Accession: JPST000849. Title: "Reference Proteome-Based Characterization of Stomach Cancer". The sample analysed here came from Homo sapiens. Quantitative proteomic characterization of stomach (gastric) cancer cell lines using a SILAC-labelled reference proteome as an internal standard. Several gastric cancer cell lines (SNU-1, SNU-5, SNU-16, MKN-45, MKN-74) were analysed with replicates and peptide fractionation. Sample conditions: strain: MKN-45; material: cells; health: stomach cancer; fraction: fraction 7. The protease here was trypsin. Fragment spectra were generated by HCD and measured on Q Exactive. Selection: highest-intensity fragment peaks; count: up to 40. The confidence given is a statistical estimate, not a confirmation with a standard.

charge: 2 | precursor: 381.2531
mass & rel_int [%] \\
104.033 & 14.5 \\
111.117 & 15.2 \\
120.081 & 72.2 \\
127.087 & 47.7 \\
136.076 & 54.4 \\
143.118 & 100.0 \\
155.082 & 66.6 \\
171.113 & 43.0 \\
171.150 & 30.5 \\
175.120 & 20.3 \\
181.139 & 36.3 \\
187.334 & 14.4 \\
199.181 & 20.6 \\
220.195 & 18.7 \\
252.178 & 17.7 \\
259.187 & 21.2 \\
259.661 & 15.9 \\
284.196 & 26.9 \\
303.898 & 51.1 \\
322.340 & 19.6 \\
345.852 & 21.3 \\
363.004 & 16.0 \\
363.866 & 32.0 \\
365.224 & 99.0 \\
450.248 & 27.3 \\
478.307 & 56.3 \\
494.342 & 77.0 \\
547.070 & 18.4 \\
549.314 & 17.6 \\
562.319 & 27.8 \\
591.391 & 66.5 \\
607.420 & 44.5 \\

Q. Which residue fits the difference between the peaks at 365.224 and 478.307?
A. The step is 113.083; leucine or isoleucine (L/I) has residue mass 113.084 and matches it.

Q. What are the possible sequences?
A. GLLLPSR[Label:13C(6)], near certain, 99%

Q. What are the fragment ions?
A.
- 143.118: a2
- 171.113: b2
- 181.139: y1
- 284.196: b3
- 365.224: y3
- 478.307: y4
- 591.391: y5

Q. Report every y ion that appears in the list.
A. y1, y3, y4 and y5.

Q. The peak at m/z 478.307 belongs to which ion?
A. Identity of m/z 478.307: y4 - the last 4 residues (LPSR), charge 1+.

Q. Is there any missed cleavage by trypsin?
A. No missed sites.

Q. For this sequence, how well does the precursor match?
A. Error in ppm: +1.8 (calculated m/z 381.2524).